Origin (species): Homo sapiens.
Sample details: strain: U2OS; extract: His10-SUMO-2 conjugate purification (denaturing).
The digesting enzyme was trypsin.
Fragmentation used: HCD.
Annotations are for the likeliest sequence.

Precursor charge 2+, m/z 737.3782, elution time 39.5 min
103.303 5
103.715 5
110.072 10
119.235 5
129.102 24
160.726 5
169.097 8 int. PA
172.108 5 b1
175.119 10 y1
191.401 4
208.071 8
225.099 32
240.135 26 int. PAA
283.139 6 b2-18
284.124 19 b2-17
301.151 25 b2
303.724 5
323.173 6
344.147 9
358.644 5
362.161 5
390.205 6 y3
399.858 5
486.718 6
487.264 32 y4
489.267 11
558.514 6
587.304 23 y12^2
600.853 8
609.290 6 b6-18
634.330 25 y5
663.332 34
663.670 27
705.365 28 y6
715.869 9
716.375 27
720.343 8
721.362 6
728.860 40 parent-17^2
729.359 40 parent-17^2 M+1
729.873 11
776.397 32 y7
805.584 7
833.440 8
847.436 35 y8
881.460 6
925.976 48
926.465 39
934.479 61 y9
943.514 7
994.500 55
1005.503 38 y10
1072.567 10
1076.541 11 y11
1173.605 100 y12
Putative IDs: {"[+43.0058]-KEPAASAAAFPSQR": 0.99}
Molecular formula: C63H100N20O21
Calculated monoisotopic mass: 1472.7372 Da
Matched intensity: 55%
Taxon: Homo sapiens
Observed mass: 1472.742 Da
Residues the ladder does not order: S12-Q13